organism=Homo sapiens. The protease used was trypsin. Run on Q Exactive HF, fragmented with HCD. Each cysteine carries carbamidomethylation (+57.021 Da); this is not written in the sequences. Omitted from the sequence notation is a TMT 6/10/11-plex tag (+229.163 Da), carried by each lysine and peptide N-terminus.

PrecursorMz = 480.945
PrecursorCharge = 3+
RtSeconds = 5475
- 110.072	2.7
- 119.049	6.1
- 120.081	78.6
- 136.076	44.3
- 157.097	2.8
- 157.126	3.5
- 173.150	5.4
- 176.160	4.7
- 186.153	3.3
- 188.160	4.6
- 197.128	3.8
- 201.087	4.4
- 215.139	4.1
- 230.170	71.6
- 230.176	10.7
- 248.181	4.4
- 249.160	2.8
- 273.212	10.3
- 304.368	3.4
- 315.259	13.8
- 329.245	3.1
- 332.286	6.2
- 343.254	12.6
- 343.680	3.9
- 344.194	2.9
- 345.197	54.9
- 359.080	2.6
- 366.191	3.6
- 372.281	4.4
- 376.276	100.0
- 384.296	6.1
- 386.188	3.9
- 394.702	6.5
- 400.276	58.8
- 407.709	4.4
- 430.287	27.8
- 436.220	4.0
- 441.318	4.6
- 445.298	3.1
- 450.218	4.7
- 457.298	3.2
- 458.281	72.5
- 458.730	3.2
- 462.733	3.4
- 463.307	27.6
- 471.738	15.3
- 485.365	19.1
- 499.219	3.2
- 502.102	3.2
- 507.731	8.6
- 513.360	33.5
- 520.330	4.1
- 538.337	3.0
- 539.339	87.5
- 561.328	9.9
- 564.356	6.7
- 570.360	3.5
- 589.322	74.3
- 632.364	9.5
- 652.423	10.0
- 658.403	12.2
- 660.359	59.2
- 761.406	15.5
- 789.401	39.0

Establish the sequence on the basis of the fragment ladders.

The precursor, m/z 480.945 with charge state 3+, has neutral mass 1439.813 Da.

y fragments, read from the C-terminus, starting with one water and one proton (19.018):
y1 376.276: +357.258 = K(+229.16)
y2 539.339: +163.063 = Y
y3 652.423: +113.084 = L/I
Difference between MH+ and the last y ion: 788.40 = a gap, not read here

b ladder (N-terminus first), start = proton (1.007):
b1 345.197: +344.190 = D with the terminal +229.16
b2 458.281: +113.084 = L/I
b3 589.322: +131.041 = M
b4 660.359: +71.037 = A
b5 789.401: +129.042 = E
Mass difference, last b ion to MH+ minus H2O: 633.41 = a gap, not read here

The peptide comes out as DIMAEIYK, calculated mass 1439.810 Da. The steps do not tell L from I, so the letters chosen there are not shown by the ladders.

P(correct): 99%
What each peak is:
ion	m/z
imm Y	136.076
internal-AE	201.087
tag ion	230.170
b1+	345.197
y1+	376.276
a2+	430.287
b2+	458.281
y2+	539.339
a3+	561.328
b3+	589.322
a4+	632.364
y3+	652.423
b4+	660.359
a5+	761.406
b5+	789.401